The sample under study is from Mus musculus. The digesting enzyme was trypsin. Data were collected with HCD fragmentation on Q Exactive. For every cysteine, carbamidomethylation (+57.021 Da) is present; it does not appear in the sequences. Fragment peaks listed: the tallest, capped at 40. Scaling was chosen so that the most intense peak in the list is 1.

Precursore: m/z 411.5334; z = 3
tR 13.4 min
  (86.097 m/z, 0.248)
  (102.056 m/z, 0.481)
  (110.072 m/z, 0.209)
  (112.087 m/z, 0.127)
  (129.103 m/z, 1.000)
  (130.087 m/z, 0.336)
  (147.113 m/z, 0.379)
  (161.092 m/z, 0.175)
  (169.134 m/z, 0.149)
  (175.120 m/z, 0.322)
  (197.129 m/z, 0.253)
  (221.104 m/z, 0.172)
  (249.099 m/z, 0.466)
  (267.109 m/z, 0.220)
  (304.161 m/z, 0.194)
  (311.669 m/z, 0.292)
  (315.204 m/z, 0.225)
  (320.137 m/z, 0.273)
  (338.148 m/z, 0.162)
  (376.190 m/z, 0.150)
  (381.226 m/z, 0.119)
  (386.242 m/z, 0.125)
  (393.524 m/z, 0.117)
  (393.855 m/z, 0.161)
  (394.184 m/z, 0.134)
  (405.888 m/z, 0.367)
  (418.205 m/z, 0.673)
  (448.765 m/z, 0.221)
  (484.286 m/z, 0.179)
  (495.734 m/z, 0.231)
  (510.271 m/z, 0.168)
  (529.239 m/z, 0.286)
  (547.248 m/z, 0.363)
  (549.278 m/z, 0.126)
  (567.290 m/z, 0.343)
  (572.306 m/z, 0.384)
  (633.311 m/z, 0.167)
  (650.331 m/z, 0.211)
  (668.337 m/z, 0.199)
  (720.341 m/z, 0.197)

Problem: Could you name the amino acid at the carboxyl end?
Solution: R (arginine).

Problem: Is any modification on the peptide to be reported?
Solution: No reportable modification.

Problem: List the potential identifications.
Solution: ELREGTENER
Confidence in the match: confident
Other contenders: none close

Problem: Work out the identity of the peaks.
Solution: 418.21 is y3; 102.06 is a1; 547.25 is y4; 567.29 is b5-18; 175.12 is y1; 529.24 is y4-18; 86.10 is L/I immonium; 495.73 is y8^2; 668.34 is b6-18; 304.16 is y2; 510.27 is b4-18; 112.09 is R-17 immonium; 381.23 is b3-18